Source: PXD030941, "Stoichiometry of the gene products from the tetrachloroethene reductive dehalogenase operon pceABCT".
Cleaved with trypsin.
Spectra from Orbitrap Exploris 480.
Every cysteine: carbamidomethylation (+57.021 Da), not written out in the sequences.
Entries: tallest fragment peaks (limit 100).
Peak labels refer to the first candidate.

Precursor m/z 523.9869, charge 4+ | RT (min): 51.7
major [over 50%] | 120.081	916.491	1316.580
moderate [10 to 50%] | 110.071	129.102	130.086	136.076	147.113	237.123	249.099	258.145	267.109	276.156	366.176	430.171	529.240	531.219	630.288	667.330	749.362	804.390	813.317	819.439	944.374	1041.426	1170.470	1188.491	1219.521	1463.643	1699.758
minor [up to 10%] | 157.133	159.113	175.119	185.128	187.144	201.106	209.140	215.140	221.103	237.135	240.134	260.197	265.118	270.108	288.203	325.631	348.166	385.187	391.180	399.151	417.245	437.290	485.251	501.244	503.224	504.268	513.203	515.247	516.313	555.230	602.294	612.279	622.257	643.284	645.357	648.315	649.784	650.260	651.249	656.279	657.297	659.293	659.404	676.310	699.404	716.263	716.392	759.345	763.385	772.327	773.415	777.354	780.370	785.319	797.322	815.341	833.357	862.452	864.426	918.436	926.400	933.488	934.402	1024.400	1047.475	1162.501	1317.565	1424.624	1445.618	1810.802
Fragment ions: y1 +K 147.113, y2 +E 276.156, y3 +D 391.180, y4 +L 504.268, y5 +Y 667.330, y6 +H 804.390, y7 +N 918.436, y8 +E 1047.475, y9 +D 1162.501, y10 +G 1219.521, y11 +P 1316.580, y12 +F 1463.643, y14 +HV 1699.758, b2 +TY 265.118, b4 +EH 531.219, b5 +V 630.288, b6 +F 777.354, y1-H2O 129.102, y1-NH3 130.086, y2-H2O 258.145, y11-H2O++ 649.784, y15-H2O 1810.802, b5-H2O 612.279, b6-H2O 759.345, a2 237.123, a4 503.224, a5 602.294, a6 749.362, internal HV-CO 209.140, internal HV 237.135, internal EH-H2O 249.099, internal EH 267.109, internal PGD 270.108, internal EHV-H2O 348.166, internal EHV 366.176, internal PGDE 399.151, internal YEH 430.171, internal YEHV 529.240, immonium H 110.071, immonium F 120.081, immonium Y 136.076
Best hit: TYEHVFPGDENHYLDEK, probability 0.99
Modifications: none
Calculated monoisotopic mass: 2091.9174 Da
Error: +0.5 ppm
Neutral mass: 2091.918 Da
Cleavage: one end was not made by the enzyme
Residues the ladder does not order: T1-Y2